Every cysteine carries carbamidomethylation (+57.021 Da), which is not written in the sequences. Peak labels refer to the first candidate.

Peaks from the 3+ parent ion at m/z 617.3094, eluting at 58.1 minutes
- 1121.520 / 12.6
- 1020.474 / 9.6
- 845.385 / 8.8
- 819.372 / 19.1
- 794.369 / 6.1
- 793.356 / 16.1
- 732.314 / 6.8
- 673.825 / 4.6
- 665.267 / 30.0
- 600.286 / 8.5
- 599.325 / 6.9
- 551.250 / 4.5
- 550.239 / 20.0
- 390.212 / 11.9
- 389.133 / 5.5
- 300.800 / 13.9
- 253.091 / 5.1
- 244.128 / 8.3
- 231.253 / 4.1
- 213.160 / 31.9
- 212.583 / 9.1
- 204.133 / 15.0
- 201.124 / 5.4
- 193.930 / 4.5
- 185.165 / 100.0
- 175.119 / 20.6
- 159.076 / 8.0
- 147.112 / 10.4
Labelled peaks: 147.112 [y1]; 204.133 [y2]; 390.212 [y3]; 550.239 [y4]; 665.267 [y5]; 793.356 [y6]; 1020.474 [y8]; 1121.520 [y9]; 819.372 [y14^2]; 213.160 [b2]; 673.825 [y11-H2O^2]; 185.165 [a2]; 159.076 [int(SA)]; 201.124 [int(LS)]; 244.128 [int(DK)]
Putative IDs: {"VLSADDKTNIKN(deam)CWGK": "99%"}
PTMs: deamidation on N12
Molecular formula: C79H128N22O27S
Mass error: +1.3 ppm
Explained intensity: 74%
Bond coverage: 9 of 15
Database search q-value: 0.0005
Neutral mass: 1848.906 Da
Stretches of unproven order: V1-L2, S3-K7, N9-I10

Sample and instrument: Derived from Rattus norvegicus. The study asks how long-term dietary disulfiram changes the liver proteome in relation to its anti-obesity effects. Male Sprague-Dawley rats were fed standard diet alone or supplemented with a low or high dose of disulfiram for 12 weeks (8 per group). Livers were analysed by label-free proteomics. Sample conditions: strain: Sprague-Dawley; material: liver; treatment: none (standard diet alone); dose: 0 mg/kg body weight; medium: standard diet; time: 12 weeks. Peptides were produced with trypsin as the protease. The instrument was Q Exactive, and the fragmentation method was HCD.